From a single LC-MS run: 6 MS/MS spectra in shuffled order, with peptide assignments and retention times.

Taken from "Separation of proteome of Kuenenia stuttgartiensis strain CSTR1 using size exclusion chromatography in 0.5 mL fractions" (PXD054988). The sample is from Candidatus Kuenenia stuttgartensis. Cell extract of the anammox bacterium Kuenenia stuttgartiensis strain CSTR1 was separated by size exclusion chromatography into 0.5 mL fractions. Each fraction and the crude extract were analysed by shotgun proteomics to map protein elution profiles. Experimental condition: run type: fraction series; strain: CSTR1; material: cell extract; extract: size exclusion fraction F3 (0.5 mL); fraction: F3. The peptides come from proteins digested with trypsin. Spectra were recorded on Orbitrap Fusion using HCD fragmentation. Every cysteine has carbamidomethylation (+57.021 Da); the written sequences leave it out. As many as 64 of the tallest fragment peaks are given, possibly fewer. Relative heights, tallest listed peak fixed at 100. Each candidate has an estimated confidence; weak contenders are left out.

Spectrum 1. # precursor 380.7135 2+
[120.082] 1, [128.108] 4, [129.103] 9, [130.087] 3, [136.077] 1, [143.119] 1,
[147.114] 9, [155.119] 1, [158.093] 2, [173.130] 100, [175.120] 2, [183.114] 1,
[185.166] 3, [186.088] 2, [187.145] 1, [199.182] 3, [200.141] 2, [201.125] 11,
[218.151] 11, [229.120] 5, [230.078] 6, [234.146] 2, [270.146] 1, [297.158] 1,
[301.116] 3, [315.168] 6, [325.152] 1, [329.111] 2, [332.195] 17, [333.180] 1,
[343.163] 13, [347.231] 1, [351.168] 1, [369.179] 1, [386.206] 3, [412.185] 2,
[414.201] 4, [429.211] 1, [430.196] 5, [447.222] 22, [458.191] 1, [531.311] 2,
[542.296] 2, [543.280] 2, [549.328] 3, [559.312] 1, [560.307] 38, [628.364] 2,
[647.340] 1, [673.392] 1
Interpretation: SLIDNAK
Reliability: very strong, 99%
Competing matches: none close
Annotation:
  147.114 y1 +K
  218.151 y2 +A
  332.195 y3 +N
  447.222 y4 +D
  560.307 y5 +I
  673.392 y6 +L
  201.125 b2 +SL
  543.280 b5 +IDN
  129.103 y1-18
  130.087 y1-17
  200.141 y2-18
  315.168 y3-17
  429.211 y4-18
  430.196 y4-17
  542.296 y5-18
  183.114 b2-18
  173.130 a2
  158.093 int(NA-28)
  186.088 int(NA)
  229.120 int(ID)
  230.078 int(DN)
  301.116 int(DNA)
  343.163 int(IDN)
  414.201 int(IDNA)
Elution time: 15.6 minutes

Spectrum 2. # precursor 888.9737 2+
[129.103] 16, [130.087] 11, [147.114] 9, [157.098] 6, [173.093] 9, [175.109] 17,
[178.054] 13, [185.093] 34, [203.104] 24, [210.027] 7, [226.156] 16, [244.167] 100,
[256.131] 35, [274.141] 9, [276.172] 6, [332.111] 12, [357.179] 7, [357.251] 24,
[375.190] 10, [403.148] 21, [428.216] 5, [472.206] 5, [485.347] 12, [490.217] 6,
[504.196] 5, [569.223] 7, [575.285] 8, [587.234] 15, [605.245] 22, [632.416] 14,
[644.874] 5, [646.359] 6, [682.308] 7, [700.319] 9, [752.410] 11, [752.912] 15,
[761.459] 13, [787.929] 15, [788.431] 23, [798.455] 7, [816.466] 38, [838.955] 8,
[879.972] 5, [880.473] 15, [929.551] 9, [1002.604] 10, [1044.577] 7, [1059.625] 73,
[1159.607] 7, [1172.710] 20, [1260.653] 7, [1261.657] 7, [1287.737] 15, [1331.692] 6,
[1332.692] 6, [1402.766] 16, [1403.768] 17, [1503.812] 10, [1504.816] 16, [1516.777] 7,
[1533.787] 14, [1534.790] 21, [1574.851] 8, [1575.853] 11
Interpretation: TTATDDIGLQEFKLPK
Reliability: very strong, 99%
Competing matches: none close
Annotation:
  147.114 y1 +K
  244.167 y2 +P
  357.251 y3 +L
  485.347 y4 +K
  632.416 y5 +F
  761.459 y6 +E
  1002.604 y8 +LQ
  1059.625 y9 +G
  1172.710 y10 +I
  1287.737 y11 +D
  1402.766 y12 +D
  1503.812 y13 +T
  752.410 y13^2
  1574.851 y14 +A
  787.929 y14^2
  203.104 b2 +TT
  274.141 b3 +A
  375.190 b4 +T
  490.217 b5 +D
  605.245 b6 +D
  1533.787 b14
  129.103 y1-18
  130.087 y1-17
  226.156 y2-18
  185.093 b2-18
  256.131 b3-18
  357.179 b4-18
  472.206 b5-18
  587.234 b6-18
  700.319 b7-18
  175.109 a2
  879.972 prec-18^2
  173.093 int(TA)
  276.172 int(FK)
  332.111 int(TDD)
  403.148 int(ATDD)
  428.216 int(GLQE)
  752.912 y13^2+i
  788.431 y14^2+i
  1403.768 y12+i
  1504.816 y13+i
  1534.790 b14+i
  1575.853 y14+i
Elution time: 25.6 minutes

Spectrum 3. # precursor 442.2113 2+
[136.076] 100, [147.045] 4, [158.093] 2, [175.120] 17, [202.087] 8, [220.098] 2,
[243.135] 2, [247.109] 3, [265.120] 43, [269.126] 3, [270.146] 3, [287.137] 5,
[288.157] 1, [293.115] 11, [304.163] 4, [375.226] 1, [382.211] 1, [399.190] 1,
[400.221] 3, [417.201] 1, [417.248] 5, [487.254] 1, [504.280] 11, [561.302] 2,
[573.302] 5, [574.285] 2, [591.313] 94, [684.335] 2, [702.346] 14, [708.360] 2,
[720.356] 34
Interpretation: YESSLER
Reliability: very strong, 99%
Competing matches: none close
Annotation:
  175.120 y1 +R
  304.163 y2 +E
  417.248 y3 +L
  504.280 y4 +S
  591.313 y5 +S
  720.356 y6 +E
  293.115 b2 +YE
  158.093 y1-17
  287.137 y2-17
  400.221 y3-17
  487.254 y4-17
  573.302 y5-18
  574.285 y5-17
  702.346 y6-18
  265.120 a2
  243.135 int(LE)
  270.146 int(SSL-18)
  288.157 int(SSL)
  417.201 int(ESSL)
  136.076 immonium Y
Elution time: 13.7 minutes

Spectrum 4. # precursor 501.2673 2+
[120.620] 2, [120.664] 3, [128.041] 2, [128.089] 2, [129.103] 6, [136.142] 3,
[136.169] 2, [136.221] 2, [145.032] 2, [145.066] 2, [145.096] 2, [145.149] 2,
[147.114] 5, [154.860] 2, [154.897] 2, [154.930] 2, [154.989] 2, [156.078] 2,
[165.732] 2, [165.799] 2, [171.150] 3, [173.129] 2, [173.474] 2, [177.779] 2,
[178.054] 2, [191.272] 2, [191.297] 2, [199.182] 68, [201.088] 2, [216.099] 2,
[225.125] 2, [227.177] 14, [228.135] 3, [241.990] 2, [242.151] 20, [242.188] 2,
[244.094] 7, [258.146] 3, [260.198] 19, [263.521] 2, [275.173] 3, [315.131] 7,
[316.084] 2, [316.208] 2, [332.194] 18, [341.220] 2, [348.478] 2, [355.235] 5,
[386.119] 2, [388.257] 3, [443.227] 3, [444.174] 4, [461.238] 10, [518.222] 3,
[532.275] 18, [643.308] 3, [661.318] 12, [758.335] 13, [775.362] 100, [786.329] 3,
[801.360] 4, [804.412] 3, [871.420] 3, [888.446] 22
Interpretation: IINEAEGQK
Reliability: very strong, 99%
Competing matches: none close
Annotation:
  147.114 y1 +K
  275.173 y2 +Q
  332.194 y3 +G
  461.238 y4 +E
  532.275 y5 +A
  661.318 y6 +E
  775.362 y7 +N
  888.446 y8 +I
  227.177 b2 +II
  341.220 b3 +N
  129.103 y1-18
  258.146 y2-17
  443.227 y4-18
  643.308 y6-18
  758.335 y7-17
  871.420 y8-17
  199.182 a2
  201.088 int(EA)
  216.099 int(NE-28)
  228.135 int(IN)
  244.094 int(NE)
  315.131 int(NEA)
  444.174 int(NEAE)
Elution time: 12.9 minutes

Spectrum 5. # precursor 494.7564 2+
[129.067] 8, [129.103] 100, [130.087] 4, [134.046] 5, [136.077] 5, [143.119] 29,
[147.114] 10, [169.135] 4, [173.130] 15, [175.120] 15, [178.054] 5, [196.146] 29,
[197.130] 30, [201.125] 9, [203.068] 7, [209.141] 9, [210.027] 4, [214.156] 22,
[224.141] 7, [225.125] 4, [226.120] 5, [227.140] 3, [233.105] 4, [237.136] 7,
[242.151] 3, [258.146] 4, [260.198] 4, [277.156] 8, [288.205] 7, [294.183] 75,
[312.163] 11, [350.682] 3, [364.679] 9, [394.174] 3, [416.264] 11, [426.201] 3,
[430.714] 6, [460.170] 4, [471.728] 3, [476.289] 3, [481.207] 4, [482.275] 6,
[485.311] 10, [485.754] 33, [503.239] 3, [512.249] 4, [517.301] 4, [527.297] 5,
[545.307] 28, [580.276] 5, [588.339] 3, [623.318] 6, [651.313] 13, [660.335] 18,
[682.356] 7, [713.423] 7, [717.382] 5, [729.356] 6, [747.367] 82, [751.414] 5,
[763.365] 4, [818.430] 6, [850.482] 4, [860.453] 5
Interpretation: QISDEQIR
Reliability: very strong, 99%
Competing matches: none close
Annotation:
  175.120 y1 +R
  288.205 y2 +I
  416.264 y3 +Q
  545.307 y4 +E
  660.335 y5 +D
  747.367 y6 +S
  860.453 y7 +I
  242.151 b2 +QI
  527.297 y4-18
  729.356 y6-18
  224.141 b2-18
  225.125 b2-17
  426.201 b4-18
  214.156 a2
  485.754 prec-18^2
  460.170 int(SDEQ)
Further peaks fit a co-eluting peptide: HVEHPQIK, charge 2, m/z 494.27; its peaks: y1 147.114, b2 237.136, y2 260.198, y4 485.311, b4 503.239, y6 751.414, y7 850.482
Elution time: 15.0 minutes

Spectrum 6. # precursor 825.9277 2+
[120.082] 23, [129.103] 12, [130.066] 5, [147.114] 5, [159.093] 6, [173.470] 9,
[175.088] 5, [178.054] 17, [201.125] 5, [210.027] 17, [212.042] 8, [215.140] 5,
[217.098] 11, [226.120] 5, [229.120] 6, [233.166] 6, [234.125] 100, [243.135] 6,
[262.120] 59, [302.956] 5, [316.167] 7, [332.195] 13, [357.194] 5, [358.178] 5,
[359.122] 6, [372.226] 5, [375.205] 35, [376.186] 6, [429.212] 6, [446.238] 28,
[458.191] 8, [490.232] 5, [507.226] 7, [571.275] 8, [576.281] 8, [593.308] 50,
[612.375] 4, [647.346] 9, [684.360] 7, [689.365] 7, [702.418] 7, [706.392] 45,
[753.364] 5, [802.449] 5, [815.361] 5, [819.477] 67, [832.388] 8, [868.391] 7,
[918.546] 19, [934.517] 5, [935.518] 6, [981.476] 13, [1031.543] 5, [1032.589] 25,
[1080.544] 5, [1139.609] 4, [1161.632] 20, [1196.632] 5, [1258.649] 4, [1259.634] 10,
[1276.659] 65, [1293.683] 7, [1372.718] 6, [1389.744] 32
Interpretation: NFIDENVLLFNGQK
Reliability: very strong, 99%
Competing matches: none close
Annotation:
  147.114 y1 +K
  332.195 y3 +GQ
  446.238 y4 +N
  593.308 y5 +F
  706.392 y6 +L
  819.477 y7 +L
  918.546 y8 +V
  1032.589 y9 +N
  1161.632 y10 +E
  1276.659 y11 +D
  1389.744 y12 +I
  262.120 b2 +NF
  375.205 b3 +I
  490.232 b4 +D
  832.388 b7 +ENV
  129.103 y1-18
  429.212 y4-17
  576.281 y5-17
  689.365 y6-17
  802.449 y7-17
  1258.649 y11-18
  1259.634 y11-17
  1372.718 y12-17
  357.194 b3-18
  358.178 b3-17
  815.361 b7-17
  234.125 a2
  201.125 int(ID-28)
  229.120 int(ID)
  359.122 int(DEN)
  376.186 int(FID)
  458.191 int(DENV)
  120.082 immonium F
Elution time: 30.6 minutes